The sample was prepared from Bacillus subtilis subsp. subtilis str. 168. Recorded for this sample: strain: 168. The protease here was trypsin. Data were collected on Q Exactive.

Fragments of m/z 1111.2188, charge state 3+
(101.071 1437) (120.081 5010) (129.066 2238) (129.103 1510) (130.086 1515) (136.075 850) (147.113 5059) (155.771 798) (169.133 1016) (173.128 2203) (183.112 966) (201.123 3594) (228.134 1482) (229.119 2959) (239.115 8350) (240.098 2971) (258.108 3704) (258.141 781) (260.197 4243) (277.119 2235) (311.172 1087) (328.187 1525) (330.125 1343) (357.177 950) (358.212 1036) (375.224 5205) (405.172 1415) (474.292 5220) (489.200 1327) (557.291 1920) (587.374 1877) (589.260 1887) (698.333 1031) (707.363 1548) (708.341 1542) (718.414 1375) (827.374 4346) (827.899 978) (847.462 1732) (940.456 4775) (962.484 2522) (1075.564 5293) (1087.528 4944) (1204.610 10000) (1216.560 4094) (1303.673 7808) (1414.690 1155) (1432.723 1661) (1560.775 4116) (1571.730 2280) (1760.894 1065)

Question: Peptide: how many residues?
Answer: Peptide length = 29 residues.

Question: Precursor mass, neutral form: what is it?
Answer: It comes to 3330.635 Da, via (m/z − 1.00728) × 3.

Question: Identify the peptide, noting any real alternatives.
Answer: THPYAQELFEQAGVTVEQVELDEMIVDLK
Conf.: 0.99

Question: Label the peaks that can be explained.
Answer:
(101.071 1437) [Imm-Q] (120.081 5010) [Imm-F] (129.066 2238) [int AG] (129.103 1510) [y1-H2O] (130.086 1515) [y1-NH3] (136.075 850) [Imm-Y] (147.113 5059) [y1] (155.771 798) [?] (169.133 1016) [?] (173.128 2203) [int VT-CO] (183.112 966) [int VT-H2O] (201.123 3594) [int VT] (228.134 1482) [int QV] (229.119 2959) [int VE] (239.115 8350) [b2] (240.098 2971) [int QE-H2O] (258.108 3704) [int QE] (258.141 781) [?] (260.197 4243) [y2] (277.119 2235) [int FE] (311.172 1087) [?] (328.187 1525) [int IVD] (330.125 1343) [?] (357.177 950) [int VEQ] (358.212 1036) [?] (375.224 5205) [y3] (405.172 1415) [?] (474.292 5220) [y4] (489.200 1327) [int LDEM] (557.291 1920) [?] (587.374 1877) [y5] (589.260 1887) [int PYAQE] (698.333 1031) [b6] (707.363 1548) [y12-H2O(2+)] (708.341 1542) [b12(2+)] (718.414 1375) [y6] (827.374 4346) [b7] (827.899 978) [b15-H2O(2+)] (847.462 1732) [y7] (940.456 4775) [b8] (962.484 2522) [y8] (1075.564 5293) [y9] (1087.528 4944) [b9] (1204.610 10000) [y10] (1216.560 4094) [b10] (1303.673 7808) [y11] (1414.690 1155) [y12-NH3] (1432.723 1661) [?] (1560.775 4116) [y13] (1571.730 2280) [b14] (1760.894 1065) [y15]

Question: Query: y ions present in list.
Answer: y1, y2, y3, y4, y5, y6, y7, y8, y9, y10, y11, y13 and y15.

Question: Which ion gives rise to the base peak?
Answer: Peak at m/z 1204.610, assigned y10: the last 10 residues (ELDEMIVDLK), charge 1+.

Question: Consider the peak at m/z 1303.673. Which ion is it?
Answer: Ion y11 is the peak at m/z 1303.673: the last 11 residues (VELDEMIVDLK), charge 1+.